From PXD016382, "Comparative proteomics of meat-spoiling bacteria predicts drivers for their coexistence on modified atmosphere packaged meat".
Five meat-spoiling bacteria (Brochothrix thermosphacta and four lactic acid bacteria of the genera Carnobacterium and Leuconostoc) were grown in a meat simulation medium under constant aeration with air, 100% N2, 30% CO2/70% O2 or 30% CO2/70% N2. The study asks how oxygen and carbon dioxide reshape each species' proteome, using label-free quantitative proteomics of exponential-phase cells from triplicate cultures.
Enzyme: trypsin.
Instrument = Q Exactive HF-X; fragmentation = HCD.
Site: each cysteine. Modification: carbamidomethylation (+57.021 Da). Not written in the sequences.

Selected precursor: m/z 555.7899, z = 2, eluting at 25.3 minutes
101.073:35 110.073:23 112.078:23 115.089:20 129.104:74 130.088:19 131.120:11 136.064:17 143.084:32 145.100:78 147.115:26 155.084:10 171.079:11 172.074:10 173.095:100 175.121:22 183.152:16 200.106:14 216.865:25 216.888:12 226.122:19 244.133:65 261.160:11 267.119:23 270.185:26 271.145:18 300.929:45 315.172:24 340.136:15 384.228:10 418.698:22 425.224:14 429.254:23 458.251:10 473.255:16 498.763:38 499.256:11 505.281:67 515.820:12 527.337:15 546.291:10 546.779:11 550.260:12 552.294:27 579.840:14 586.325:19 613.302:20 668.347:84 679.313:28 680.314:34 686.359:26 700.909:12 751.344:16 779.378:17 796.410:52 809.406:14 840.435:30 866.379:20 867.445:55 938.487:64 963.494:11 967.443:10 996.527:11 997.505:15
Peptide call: TAAAQYGATTR
Confidence: almost certain
PTMs: none
Chemical formula: C46H75N15O17
Error: +16.8 ppm
Residues whose order the peaks leave open: T1-A2, G7-T10
Peaks accounted for: 101.073 (immonium Q), 145.100 (a2), 155.084 (b2-H2O), 173.095 (b2), 175.121 (y1), 226.122 (b3-H2O), 244.133 (b3), 271.145 (internal AAQ), 315.172 (b4), 425.224 (b5-H2O), 505.281 (y5), 546.779 (precursor-H2O++), 668.347 (y6), 779.378 (y7-NH3), 796.410 (y7), 867.445 (y8), 938.487 (y9)